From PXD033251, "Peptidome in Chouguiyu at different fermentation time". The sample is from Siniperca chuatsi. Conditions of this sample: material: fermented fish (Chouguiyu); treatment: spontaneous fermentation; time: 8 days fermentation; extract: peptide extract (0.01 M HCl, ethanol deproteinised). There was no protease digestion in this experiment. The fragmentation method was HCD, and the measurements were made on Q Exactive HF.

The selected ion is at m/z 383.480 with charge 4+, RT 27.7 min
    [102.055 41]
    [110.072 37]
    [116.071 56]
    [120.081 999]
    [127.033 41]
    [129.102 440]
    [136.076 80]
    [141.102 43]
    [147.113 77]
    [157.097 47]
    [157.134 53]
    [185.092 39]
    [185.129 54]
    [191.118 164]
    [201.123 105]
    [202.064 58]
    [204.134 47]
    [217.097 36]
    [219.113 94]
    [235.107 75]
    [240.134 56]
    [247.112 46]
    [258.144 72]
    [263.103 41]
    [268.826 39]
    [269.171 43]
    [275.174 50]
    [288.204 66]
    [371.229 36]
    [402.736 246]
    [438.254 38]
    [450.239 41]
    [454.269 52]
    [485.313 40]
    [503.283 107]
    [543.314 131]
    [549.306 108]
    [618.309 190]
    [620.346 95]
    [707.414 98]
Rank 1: KEITALAPSTMKIK [very strong]
Modified residues: none
Elemental formula: C68H123N17O20S
Explained intensity: 32%
Backbone bonds with an ion: 7 of 13
Peak annotations: imm E at 102.055; y1-H2O at 129.102; y1 at 147.113; b2-H2O at 240.134; b2 at 258.144; y7+++ at 268.826; b3 at 371.229; y7++ at 402.736; y8++ at 438.254; b4-H2O at 454.269; b5 at 543.314; y6 at 707.414